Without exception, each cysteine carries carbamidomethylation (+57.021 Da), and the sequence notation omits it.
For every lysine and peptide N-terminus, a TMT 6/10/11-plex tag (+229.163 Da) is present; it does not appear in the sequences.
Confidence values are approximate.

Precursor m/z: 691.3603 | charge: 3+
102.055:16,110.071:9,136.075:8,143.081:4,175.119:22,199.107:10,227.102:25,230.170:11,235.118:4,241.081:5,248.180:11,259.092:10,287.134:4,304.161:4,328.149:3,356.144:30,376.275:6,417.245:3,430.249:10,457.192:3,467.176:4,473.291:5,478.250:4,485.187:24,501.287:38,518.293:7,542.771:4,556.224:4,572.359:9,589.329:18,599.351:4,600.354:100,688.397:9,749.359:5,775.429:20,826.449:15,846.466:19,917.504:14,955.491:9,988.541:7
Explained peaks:
ion	m/z
y1 +R	175.119
y2 +E	304.161
y3 +L	417.245
y4 +T	518.293
y5 +A	589.329
y6 +V	688.397
y7 +S	775.429
y8 +A	846.466
y9 +A	917.504
y10 +A	988.541
b2 +AE	430.249
b3 +A	501.287
b4 +V	600.354
b6 +PE	826.449
b7 +E	955.491
y2-NH3	287.134
a3	473.291
a4	572.359
internal AA	143.081
internal PE-CO	199.107
internal PE	227.102
internal EE-H2O	241.081
internal EE	259.092
internal PEE	356.144
internal PEEE	485.187
internal PEEEA	556.224
imm E	102.055
whole tag	230.170
Proposed peptides:
  AEAVPEEEAAASVATLER	high
Modifications: only the fixed ones
Molecular formula: C85[13C]4H147N22[15N]O33
Calculated monoisotopic mass: 2071.0636 Da
Precursor mass error: -2.2 ppm
Share of listed intensity explained: 87%
Bond coverage: 15 of 17
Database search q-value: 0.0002
Protein's organism: Mus musculus
Observed mass: 2071.059 Da

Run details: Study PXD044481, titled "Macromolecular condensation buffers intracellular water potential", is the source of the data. Sample origin: Mus musculus. Recorded for this sample: material: primary lung fibroblasts; tmt channels: control, hypoosmotic, hyperosmotic, low temperature, high temperature (duplicates) mixed in one run. The peptides result from digestion with trypsin. The instrument in this experiment was Q Exactive; ions were fragmented by HCD.